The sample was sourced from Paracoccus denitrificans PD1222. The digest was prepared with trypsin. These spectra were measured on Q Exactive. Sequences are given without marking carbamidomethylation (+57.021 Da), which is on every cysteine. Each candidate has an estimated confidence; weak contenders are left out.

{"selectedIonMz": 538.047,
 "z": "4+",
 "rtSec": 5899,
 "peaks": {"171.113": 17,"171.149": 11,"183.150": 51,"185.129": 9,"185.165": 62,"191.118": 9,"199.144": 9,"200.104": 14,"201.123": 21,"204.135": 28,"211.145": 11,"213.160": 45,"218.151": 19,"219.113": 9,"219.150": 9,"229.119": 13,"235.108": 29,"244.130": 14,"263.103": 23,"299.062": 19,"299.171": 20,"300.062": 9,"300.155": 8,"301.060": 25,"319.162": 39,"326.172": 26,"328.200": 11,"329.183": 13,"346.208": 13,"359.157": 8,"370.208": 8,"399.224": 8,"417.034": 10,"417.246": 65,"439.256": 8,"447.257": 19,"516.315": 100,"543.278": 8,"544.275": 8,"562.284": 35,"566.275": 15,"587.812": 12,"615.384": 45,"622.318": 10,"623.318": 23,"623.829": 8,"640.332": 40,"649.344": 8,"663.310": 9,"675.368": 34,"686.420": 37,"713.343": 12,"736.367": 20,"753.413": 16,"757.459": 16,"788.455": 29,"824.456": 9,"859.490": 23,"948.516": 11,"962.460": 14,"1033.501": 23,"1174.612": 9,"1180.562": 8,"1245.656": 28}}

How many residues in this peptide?
Number of residues: 21.

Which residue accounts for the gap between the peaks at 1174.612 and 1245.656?
Observed difference: 71.044. Matching residue: alanine (A). Residue mass: 71.037.

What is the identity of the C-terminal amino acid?
Lysine, written K.

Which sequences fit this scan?
VLADLAVHEPEAFAAVVAQAK - near certain

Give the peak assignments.
185.165 = a2; 201.123 = y2-NH3; 213.160 = b2; 218.151 = y2; 299.171 = internal VAQ; 300.155 = internal LAD; 328.200 = y3-H2O; 329.183 = y3-NH3; 346.208 = y3; 370.208 = internal VAQA; 399.224 = b4; 417.246 = y4; 516.315 = y5; 587.812 = b11 2+; 615.384 = y6; 686.420 = y7; 757.459 = y8; 948.516 = b9; 1174.612 = b11; 1245.656 = b12

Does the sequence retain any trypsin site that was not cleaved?
No missed cleavages.

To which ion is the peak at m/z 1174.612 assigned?
The signal at m/z 1174.612 is annotated b11: the first 11 residues (VLADLAVHEPE), charge 1+.

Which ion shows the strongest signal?
The signal at m/z 516.315 corresponds to y5, namely the last 5 residues (VAQAK), charge 1+.